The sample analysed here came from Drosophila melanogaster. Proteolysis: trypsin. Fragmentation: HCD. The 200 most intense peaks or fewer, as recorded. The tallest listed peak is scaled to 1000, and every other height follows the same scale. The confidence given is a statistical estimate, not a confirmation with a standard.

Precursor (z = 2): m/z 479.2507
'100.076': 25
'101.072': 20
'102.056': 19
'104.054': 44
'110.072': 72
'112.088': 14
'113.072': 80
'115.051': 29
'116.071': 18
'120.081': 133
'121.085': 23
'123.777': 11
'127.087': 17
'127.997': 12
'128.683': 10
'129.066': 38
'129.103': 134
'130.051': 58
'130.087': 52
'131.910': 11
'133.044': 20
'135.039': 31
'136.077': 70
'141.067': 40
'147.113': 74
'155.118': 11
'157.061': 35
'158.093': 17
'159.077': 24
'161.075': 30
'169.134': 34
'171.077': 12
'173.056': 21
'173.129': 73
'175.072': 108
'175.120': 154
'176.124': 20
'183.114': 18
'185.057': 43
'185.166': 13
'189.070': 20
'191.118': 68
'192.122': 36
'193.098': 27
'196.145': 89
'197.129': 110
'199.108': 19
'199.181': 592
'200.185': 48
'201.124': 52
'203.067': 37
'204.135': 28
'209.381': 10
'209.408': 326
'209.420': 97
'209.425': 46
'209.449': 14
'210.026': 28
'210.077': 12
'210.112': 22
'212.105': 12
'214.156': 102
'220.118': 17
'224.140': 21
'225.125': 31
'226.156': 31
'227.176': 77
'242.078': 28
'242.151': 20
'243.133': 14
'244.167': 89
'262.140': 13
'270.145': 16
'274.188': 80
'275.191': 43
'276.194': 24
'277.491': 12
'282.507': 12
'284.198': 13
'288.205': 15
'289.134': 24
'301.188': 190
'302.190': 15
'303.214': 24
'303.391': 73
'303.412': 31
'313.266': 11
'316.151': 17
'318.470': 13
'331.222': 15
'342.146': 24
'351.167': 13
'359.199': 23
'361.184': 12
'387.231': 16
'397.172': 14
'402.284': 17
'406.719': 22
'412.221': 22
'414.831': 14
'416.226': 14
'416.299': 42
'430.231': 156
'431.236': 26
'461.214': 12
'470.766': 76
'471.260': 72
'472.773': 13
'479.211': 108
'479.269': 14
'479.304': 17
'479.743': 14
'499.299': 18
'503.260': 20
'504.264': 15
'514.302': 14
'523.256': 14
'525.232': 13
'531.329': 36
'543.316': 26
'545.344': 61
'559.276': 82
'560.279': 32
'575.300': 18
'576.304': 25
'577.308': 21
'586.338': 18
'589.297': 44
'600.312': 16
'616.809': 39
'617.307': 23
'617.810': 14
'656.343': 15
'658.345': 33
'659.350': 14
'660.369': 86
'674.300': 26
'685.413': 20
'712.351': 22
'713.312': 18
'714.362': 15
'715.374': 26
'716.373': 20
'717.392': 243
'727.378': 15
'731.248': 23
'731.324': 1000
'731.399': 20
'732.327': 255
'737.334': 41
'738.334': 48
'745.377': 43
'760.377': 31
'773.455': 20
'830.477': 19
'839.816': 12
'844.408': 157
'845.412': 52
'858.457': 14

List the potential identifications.
#1 LIGDEEGPK (99%)

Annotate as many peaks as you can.
147.113: y1
244.167: y2
301.188: y3
430.231: y4
559.276: y5
674.300: y6
731.324: y7
844.408: y8
227.176: b2
284.198: b3
129.103: y1-H2O
130.087: y1-NH3
226.156: y2-H2O
412.221: y4-H2O
713.312: y7-H2O
199.181: a2
102.056: immonium E
200.185: a2 13C
302.190: y3 13C
431.236: y4 13C
560.279: y5 13C
732.327: y7 13C
845.412: y8 13C

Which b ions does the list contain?
b2 and b3.

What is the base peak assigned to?
m/z 731.324 corresponds to y7, i.e. the last 7 residues (GDEEGPK), charge 1+.

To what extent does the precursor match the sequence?
The calculated m/z equals 479.2480; accordingly, the error equals +5.6 ppm.

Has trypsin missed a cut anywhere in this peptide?
No missed cleavages.